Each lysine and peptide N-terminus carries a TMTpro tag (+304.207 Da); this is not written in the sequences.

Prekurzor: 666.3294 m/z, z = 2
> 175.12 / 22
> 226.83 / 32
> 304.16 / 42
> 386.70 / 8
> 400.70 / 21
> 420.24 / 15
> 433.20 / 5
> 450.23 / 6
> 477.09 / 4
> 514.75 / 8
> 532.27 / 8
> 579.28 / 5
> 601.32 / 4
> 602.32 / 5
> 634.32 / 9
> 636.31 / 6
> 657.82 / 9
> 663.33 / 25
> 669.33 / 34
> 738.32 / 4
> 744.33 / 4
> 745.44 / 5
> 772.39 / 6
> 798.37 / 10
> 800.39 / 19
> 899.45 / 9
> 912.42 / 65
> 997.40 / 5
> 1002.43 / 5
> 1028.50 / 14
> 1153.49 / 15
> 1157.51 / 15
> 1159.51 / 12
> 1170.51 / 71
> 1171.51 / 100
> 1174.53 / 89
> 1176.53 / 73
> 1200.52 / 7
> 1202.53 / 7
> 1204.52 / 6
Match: DNEHVEER
Certainty: high
Alternative assignments: none in contention
PTMs: only the fixed ones
Monoisotopic mass: 1330.6438 Da
Bonds covered: 7 of 7
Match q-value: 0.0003
Protein match: Large ribosomal subunit assembly factor BipA (typA, Q6MRF0)
Residues: 37-44
Protein's organism: Bdellovibrio bacteriovorus
Precursor neutral mass: 1330.644 Da
Fragment annotation:
y1 175.12
y2 304.16
b4++ 400.70
b1 420.24
y3 433.20
b5++ 450.23
b6++ 514.75
y4 532.27
b7++ 579.28
prec-NH3++ 657.82
b3 663.33
y5 669.33
a4 772.39
y6 798.37
b4 800.39
b5 899.45
y7 912.42
b6 1028.50

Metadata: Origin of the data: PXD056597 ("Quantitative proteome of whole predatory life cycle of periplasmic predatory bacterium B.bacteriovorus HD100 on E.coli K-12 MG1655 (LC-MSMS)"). Species sampled: Bdellovibrio bacteriovorus HD100. Conditions of this sample: strain: HD100 and K-12 MG1655; material: cell pellet; genotype: wild type; medium: Ca/HEPES buffer. Proteins were cut into peptides with trypsin. The spectra were recorded on Orbitrap Fusion Lumos.